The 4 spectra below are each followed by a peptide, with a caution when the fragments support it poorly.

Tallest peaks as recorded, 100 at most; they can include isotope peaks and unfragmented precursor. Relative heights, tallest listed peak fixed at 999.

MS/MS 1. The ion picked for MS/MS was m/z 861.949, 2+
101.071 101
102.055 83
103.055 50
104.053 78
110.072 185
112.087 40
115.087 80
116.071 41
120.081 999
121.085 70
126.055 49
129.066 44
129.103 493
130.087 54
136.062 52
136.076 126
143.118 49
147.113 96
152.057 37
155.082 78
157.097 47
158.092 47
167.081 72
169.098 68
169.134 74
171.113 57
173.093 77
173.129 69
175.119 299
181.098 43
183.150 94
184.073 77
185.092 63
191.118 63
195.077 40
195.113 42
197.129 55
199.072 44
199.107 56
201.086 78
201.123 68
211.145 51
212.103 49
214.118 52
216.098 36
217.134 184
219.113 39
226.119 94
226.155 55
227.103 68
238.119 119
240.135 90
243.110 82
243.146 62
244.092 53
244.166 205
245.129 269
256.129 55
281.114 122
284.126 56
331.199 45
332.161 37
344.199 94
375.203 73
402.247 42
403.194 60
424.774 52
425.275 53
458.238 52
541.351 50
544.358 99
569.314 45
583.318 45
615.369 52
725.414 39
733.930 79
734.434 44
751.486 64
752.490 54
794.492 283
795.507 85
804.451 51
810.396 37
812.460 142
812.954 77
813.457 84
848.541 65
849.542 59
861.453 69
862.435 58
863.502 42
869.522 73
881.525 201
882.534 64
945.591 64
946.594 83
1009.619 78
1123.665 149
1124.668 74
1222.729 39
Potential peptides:
#1 ASPFVNKS[Phospho]PSLLNLR	tentative, 60%
#2 ASPFVNKSPS[Phospho]LLNLR	speculative, 35%
Too few site-determining ions to place the modification firmly.
Peak labels, assuming the first: imm(R-NH3) (112.087), imm(F) (120.081), imm(F) isotope (121.085), y1-NH3 (158.092), y1 (175.119), b3-H2O (238.119), b3 (256.129), int SPF (332.161), int PFV (344.199), a4 (375.203), y3 (402.247), b4 (403.194), int PFVN (458.238), y13-H3PO4^2 (733.930), y13-H3PO4^2 isotope (734.434), y7-H2O (794.492), y8-H3PO4 (881.525), y8-H3PO4 isotope (882.534), y9-H3PO4 (1009.619), y10-H3PO4 (1123.665), y10-H3PO4 isotope (1124.668), y11-H3PO4 (1222.729)

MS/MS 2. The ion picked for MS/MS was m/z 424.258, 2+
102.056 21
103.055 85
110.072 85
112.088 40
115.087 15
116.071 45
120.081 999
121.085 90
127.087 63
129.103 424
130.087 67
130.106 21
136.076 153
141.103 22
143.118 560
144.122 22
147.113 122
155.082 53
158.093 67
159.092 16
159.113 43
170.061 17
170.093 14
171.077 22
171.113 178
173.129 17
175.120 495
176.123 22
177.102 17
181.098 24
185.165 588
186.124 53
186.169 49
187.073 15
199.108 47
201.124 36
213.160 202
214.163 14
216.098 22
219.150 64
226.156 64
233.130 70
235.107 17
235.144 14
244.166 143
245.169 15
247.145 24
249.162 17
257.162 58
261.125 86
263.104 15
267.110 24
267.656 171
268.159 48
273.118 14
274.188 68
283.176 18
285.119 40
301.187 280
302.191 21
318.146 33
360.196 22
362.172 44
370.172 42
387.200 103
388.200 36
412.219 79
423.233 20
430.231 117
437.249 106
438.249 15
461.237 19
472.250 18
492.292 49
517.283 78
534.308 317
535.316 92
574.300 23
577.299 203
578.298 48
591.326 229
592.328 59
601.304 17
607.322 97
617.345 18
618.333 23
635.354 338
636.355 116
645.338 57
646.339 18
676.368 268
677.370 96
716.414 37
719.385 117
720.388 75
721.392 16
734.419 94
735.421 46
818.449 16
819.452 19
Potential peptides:
#1 IVTPYVR	firm, 99%
Peak labels: imm(R-NH3) (112.088), imm(Y) (136.076), y1-NH3 (158.093), y1 (175.120), y1 isotope (176.123), a2 (185.165), a2 isotope (186.169), b2 (213.160), b2 isotope (214.163), y2-NH3 (257.162), y4^2 (267.656), y4^2 isotope (268.159), y2 (274.188), int TPY (362.172), y3 (437.249), y3 isotope (438.249), int VTPY (461.237), y4-NH3 (517.283), y4 (534.308), y4 isotope (535.316), y5-H2O (617.345), y5-NH3 (618.333), y5 (635.354), y5 isotope (636.355), y6-H2O (716.414), y6 (734.419), y6 isotope (735.421)

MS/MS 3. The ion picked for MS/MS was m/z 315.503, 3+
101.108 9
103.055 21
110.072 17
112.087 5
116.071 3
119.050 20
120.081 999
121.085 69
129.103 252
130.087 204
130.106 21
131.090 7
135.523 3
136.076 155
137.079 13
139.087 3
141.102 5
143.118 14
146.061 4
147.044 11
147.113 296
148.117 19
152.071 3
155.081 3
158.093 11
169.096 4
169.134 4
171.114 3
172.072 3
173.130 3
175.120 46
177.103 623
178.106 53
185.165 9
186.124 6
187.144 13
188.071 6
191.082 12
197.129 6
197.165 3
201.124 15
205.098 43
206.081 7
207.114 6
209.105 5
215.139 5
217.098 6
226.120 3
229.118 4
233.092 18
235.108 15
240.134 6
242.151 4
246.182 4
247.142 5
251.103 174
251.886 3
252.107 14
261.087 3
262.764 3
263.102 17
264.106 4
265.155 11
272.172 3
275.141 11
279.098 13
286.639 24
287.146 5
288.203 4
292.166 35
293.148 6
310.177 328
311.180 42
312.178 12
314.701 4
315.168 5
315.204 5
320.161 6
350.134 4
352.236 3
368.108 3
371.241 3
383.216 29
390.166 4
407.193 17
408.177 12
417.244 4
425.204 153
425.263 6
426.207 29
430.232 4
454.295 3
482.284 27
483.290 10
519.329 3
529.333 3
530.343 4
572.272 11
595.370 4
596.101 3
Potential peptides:
#1 YADLVAHR	good, 90%
Peak labels: imm(H) (110.072), imm(R-NH3) (112.087), imm(Y) (136.076), imm(Y) isotope (137.079), y1-NH3 (158.093), y1 (175.120), a2 (207.114), b2-H2O (217.098), b2 (235.108), y2 (312.178), b3 (350.134), y3 (383.216), y4 (482.284), y4 isotope (483.290), y5 (595.370)

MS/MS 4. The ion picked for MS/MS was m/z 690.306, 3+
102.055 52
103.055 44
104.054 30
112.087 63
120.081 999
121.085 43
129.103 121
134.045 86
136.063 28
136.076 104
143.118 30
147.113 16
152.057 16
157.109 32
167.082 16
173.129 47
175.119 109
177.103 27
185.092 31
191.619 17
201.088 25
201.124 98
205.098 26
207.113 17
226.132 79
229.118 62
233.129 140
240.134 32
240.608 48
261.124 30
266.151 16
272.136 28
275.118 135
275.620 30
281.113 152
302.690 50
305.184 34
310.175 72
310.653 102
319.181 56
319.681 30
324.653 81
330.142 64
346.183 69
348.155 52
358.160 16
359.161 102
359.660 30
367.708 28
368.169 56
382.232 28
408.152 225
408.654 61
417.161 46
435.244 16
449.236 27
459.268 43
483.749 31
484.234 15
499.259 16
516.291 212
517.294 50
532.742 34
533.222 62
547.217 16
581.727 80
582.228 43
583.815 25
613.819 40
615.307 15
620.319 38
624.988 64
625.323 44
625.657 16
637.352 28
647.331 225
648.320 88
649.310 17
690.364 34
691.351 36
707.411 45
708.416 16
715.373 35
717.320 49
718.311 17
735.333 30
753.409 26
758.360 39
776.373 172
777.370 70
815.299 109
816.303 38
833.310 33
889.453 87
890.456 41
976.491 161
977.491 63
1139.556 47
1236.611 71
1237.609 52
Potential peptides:
#1 RRS[Phospho]S[Phospho]VSPYSLEMGLGNR	firm, 99%
Peak labels: imm(E) (102.055), imm(M) (104.054), imm(R-NH3) (112.087), imm(Y) (136.076), b2^2 (157.109), y1 (175.119), b3-H3PO4^2 (191.619), b3^2 (240.608), y2-NH3 (272.136), b4-H3PO4^2 (275.118), b4-H3PO4^2 isotope (275.620), b5-H3PO4^2 (324.653), y3 (346.183), int SPY (348.155), b6-H3PO4^2 (368.169), b3-H3PO4 (382.232), b6-H2O^2 (408.152), b6-H2O^2 isotope (408.654), b6^2 (417.161), y4 (459.268), y5-NH3 (499.259), y5 (516.291), y5 isotope (517.294), b8^2 (547.217), b9-H2O^2 (581.727), b9-H2O^2 isotope (582.228), y6 (647.331), b6-H3PO4 (735.333), y7-H2O (758.360), y7 (776.373), y7 isotope (777.370), b6-H2O (815.299), b6-H2O isotope (816.303), b6 (833.310), y8 (889.453), y8 isotope (890.456), y9 (976.491), y9 isotope (977.491), y10 (1139.556), y11 (1236.611), y11 isotope (1237.609)

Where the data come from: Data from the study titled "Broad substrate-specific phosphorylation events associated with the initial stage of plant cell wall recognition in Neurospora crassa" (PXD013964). The specimen is from Neurospora crassa. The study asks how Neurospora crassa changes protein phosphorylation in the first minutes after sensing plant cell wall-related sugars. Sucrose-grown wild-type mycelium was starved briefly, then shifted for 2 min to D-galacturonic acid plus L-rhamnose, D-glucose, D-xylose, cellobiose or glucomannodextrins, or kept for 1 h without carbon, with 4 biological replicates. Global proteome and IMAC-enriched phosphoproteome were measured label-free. The digesting enzyme was trypsin. Measurements were performed with Q Exactive as the instrument.